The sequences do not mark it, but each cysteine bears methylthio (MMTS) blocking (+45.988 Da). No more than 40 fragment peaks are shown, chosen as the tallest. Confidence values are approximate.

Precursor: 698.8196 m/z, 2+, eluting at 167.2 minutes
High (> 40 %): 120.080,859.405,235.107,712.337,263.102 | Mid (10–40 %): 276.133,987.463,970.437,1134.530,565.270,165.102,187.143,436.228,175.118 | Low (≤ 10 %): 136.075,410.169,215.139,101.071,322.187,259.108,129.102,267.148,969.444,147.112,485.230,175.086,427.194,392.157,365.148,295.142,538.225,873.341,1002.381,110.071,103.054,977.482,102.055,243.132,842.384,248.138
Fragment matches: 175.118 y1 +R; 322.187 y2 +F; 436.228 y3 +N; 565.270 y4 +E; 712.337 y5 +F; 859.405 y6 +F; 987.463 y7 +Q; 1134.530 y8 +F; 263.102 b2 +DF; 410.169 b3 +F; 538.225 b4 +Q; 842.384 y6-NH3; 969.444 y7-H2O; 970.437 y7-NH3; 485.230 y7-H2O++; 392.157 b3-H2O; 235.107 a2; 248.138 internal-FQ-CO; 267.148 internal-FF-CO; 276.133 internal-FQ; 295.142 internal-FF; 101.071 Imm-Q; 102.055 Imm-E; 120.080 Imm-F
Hits:
1) DFFQFFENFR (prob. 0.99)
PTMs: none | Molecular formula: C69H85N15O17 | Calculated mass: 1395.6248 Da | Protein match: E3 ubiquitin-protein ligase UBR1 (UBR1, P19812) | Residues: 1882-1891 | Organism: Saccharomyces cerevisiae | Measured neutral mass: 1395.625 Da

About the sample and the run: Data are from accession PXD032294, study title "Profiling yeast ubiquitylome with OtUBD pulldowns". Sample species: Saccharomyces cerevisiae. Recorded for this sample: material: whole cell lysate, affinity pulldown eluate; medium: YPD; time: mid-exponential phase. Peptides were produced with trypsin as the protease. Instrument for these spectra: Q Exactive.